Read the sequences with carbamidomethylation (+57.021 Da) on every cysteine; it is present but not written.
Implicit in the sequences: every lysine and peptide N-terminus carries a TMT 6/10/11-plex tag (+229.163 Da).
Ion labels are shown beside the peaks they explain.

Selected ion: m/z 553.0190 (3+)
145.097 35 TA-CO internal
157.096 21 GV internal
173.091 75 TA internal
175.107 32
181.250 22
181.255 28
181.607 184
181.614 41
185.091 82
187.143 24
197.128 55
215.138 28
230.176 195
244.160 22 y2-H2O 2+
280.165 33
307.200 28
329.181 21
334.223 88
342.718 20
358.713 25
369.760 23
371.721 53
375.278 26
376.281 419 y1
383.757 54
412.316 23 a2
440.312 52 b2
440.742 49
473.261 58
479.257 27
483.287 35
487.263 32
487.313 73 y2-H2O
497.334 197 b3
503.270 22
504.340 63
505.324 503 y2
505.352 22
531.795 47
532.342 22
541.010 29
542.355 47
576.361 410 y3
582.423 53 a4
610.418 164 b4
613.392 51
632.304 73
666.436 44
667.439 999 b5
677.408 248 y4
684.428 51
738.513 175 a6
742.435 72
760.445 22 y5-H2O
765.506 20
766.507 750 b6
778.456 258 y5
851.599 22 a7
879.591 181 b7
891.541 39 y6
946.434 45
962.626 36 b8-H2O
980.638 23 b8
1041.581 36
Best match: PLGIGVLTTAEK (0.99)
Modifications: only the fixed ones
Formula: C70[13C]8H135N15[15N]2O21
Calculated monoisotopic mass: 1656.0228 Da
Explained intensity: 72%
Backbone bonds with an ion: 10 of 11
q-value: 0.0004
Protein: Selenide, water dikinase (selD, P66794)
Organism: Escherichia coli
Stretches of unproven order: P1-L2

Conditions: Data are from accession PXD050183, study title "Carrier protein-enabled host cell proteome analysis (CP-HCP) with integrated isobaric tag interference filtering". The sample under study is from Escherichia coli. Sample details: strain: DH5-alpha; material: cell lysate digest; medium: LB broth. Cleaved with trypsin. How were the spectra acquired? On Orbitrap Fusion, using HCD.